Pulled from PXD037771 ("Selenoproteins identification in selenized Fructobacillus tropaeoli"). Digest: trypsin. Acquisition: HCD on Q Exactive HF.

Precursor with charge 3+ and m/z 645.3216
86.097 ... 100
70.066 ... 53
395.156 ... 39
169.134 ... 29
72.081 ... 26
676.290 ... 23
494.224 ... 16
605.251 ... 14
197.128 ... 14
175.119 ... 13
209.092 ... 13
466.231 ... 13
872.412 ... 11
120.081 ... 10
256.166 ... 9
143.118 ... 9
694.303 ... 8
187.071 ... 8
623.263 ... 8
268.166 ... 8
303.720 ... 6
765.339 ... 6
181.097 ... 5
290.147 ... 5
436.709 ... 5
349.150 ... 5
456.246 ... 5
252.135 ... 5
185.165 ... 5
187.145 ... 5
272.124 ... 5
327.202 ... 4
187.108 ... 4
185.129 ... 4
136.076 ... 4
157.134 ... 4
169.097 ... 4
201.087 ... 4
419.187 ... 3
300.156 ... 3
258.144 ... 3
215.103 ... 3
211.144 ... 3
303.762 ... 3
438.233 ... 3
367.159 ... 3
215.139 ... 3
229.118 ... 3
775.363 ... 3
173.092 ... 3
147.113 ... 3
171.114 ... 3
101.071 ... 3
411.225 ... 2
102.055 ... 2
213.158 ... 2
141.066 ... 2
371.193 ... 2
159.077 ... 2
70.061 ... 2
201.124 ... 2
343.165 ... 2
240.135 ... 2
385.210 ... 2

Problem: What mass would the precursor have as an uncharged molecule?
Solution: From (m/z − 1.00728) × 3 we get 1932.943 Da.

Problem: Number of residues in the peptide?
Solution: 19 residues in total.

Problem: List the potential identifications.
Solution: (pyro)-QPADVEAALALPVAGEEDR [0.99]

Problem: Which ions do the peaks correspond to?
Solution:
  86.097 Imm-L/I
  70.066 Imm-P
  395.156 b4
  169.134 int. PV-CO
  72.081 Imm-V
  676.290 y6
  494.224 b5
  605.251 y5
  197.128 int. PV
  175.119 y1
  209.092 b2
  466.231 a5
  872.412 y8
  256.166 int. AAL
  143.118 int. VA-CO
  694.303 b7
  187.071 int. AD
  623.263 b6
  268.166 int. PVA
  765.339 b8
  181.097 a2
  290.147 y2
  436.709 y8²⁺
  252.135 a3
  272.124 int. EAA
  327.202 int. AALA
  187.108 int. DV-CO
  185.129 int. AL
  157.134 int. AL-CO
  169.097 int. PA
  201.087 int. EA
  419.187 y3
  300.156 int. VEA
  215.103 int. DV
  211.144 int. LP
  367.159 a4
  229.118 int. VE
  775.363 y7
  173.092 int. EA-CO
  171.114 int. VA
  101.071 Imm-Q
  102.055 Imm-E
  371.193 int. VEAA
  159.077 int. AD-CO
  201.124 int. VE-CO
  385.210 int. EAAL

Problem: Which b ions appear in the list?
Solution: b2, b4, b5, b6, b7 and b8.

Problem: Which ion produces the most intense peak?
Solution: m/z 86.097 is due to Imm-L/I, that is, the immonium ion of leucine or isoleucine.

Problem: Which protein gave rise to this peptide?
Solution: Elongation factor Ts (tsf, A0A3F3GZQ5), residues 103 to 121.